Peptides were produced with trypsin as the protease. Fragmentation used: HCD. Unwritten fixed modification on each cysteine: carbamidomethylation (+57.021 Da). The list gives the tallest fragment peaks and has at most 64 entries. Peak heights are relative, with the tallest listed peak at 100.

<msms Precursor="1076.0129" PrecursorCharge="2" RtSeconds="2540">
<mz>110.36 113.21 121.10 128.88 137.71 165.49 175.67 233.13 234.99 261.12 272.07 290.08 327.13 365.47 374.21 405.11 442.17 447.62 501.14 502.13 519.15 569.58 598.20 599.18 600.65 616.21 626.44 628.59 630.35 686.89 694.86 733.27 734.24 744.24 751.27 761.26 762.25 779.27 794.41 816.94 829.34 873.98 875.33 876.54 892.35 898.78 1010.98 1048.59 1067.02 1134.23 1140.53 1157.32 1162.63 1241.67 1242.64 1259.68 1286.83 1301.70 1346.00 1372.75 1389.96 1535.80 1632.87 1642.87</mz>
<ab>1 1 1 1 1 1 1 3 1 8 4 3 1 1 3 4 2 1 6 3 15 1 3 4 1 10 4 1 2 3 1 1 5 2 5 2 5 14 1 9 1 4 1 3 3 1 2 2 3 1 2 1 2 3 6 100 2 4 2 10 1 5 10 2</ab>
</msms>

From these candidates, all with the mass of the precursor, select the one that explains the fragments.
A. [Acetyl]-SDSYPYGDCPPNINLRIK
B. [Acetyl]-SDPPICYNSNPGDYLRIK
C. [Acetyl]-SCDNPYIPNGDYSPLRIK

Candidate C, [Acetyl]-SCDNPYIPNGDYSPLRIK. Matched b and y ions per candidate: 0 for A, 1 for B and 18 for C.

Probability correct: 99%
Fragment matches:
y11: 1259.68
b4: 519.15
b6: 779.27
y14: 1632.87
b5: 616.21
y12: 1372.75
y14^2: 816.94
internal PY: 261.12
b4-H2O: 501.14
y11-NH3: 1242.64
a6: 751.27
y13: 1535.80
b6-NH3: 762.25
y5: 626.44
b3: 405.11
b5-NH3: 599.18
b2-H2O: 272.07
y15^2: 873.98
y11-H2O: 1241.67
internal PY-CO: 233.13
y12^2: 686.89
b7: 892.35
y7: 876.54
p-H2O^2: 1067.02
b2: 290.08
internal PYI: 374.21
b4-NH3: 502.13
b5-H2O: 598.20
b6-H2O: 761.26
y9: 1048.59
y10: 1162.63
y11^2: 630.35
b7-NH3: 875.33
internal DNP: 327.13